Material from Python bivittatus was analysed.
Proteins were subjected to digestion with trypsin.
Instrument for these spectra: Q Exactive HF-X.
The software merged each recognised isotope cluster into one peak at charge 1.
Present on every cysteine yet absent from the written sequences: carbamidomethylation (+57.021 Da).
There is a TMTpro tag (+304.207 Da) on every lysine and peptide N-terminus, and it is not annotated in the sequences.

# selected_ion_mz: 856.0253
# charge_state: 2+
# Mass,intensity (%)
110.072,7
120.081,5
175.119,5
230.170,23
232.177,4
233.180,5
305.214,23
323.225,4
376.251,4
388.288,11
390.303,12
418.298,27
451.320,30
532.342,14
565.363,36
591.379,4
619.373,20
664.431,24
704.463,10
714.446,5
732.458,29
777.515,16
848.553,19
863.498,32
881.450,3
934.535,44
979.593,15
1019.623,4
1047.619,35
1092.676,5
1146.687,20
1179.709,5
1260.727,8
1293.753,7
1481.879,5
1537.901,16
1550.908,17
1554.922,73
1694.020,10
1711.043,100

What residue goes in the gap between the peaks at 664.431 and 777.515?
The residue mass of leucine or isoleucine (L/I) is 113.084, which matches the gap of 113.084.

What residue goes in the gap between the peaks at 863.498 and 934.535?
Gap: 71.037 | Match: alanine (A) | Residue mass: 71.037

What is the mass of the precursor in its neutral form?
M = (m/z − 1.00728) × 2 = 1710.036 Da.

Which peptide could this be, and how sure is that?
LNSLMALVNK
Probability: 0.99

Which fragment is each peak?
p+ = 1711.043 | b6+ = 934.535 | y2+ = 565.363 | b7+ = 1047.619 | b5+ = 863.498 | y1+ = 451.320 | b4+ = 732.458 | b1+ = 418.298 | y3+ = 664.431 | whole tag = 305.214 | b8+ = 1146.687 | b3+ = 619.373 | y5+ = 848.553 | y4+ = 777.515 | y6+ = 979.593 | b2+ = 532.342 | a1+ = 390.303 | a4+ = 704.463 | b9+ = 1260.727 | y9+ = 1293.753 | y7+ = 1092.676 | b4-H2O+ = 714.446 | y8+ = 1179.709 | a7+ = 1019.623 | a3+ = 591.379